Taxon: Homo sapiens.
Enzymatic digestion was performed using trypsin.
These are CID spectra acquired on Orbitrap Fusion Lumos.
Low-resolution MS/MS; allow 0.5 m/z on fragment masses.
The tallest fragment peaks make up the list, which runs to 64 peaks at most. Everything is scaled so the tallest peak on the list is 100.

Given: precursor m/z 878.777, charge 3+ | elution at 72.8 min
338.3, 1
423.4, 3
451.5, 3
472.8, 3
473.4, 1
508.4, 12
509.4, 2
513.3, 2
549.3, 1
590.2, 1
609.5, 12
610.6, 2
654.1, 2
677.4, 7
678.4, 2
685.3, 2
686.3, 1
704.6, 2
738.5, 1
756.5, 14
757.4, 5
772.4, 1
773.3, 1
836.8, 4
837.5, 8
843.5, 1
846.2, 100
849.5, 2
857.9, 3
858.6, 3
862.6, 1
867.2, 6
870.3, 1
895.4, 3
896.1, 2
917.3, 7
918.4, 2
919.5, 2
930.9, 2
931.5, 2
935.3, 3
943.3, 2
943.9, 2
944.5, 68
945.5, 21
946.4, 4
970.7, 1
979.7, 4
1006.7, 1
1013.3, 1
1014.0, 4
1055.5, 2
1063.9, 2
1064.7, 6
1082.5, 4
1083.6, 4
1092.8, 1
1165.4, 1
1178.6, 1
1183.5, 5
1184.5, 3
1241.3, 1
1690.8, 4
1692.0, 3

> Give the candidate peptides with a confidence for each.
{"[TMTpro]-EDQPAVPGETQGDSYFTGK[TMTpro]": 0.99}

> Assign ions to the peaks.
* 472.8 = b6^2
* 508.4 = y2
* 509.4 = y2+i
* 549.3 = b2
* 609.5 = y3
* 610.6 = y3+i
* 677.4 = b3
* 678.4 = b3+i
* 756.5 = y4
* 846.2 = y13^2
* 858.6 = b14^2
* 895.4 = y14^2
* 919.5 = y5
* 944.5 = b6
* 945.5 = b6+i
* 979.7 = y16^2
* 1083.6 = b18-H2O^2
* 1690.8 = y13
* 1692.0 = y13+i